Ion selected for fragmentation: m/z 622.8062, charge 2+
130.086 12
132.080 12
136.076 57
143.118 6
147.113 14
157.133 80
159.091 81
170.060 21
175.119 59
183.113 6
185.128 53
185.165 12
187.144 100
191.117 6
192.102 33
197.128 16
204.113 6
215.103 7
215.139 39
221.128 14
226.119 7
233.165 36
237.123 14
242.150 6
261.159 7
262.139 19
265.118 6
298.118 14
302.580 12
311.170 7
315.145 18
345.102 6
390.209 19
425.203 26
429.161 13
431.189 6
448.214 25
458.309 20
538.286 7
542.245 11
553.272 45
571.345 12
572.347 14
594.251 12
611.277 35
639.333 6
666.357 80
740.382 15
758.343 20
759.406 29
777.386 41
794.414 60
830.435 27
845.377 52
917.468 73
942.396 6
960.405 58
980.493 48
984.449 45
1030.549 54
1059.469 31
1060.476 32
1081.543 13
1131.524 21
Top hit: LFDETTLYDK (very strong)
Mods: none
Elemental formula: C57H85N11O20
Share of listed intensity explained: 15%
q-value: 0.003
Protein's organism: Cajanus cajan
Peaks accounted for:
y1-NH3: 130.086
Imm-Y: 136.076
y1: 147.113
a2: 233.165
b2: 261.159
y2: 262.139
y3: 425.203
y4: 538.286
y5: 639.333
y6: 740.382
y8: 984.449
y9: 1131.524
Likely also present: YTWQIYSQR, 2+, precursor 622.81. Ions: y1 175.119, b2 265.118, y3 390.209, y4 553.272, y5 666.357, y6 794.414, y7 980.493, y8 1081.543

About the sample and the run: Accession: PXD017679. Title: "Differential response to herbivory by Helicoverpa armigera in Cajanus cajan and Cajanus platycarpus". organism=Cajanus cajan. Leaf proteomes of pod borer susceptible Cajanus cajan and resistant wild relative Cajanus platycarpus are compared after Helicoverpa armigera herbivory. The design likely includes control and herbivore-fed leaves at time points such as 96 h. The sample: material: leaf. enzyme=trypsin. Note that the instrument was Q Exactive HF.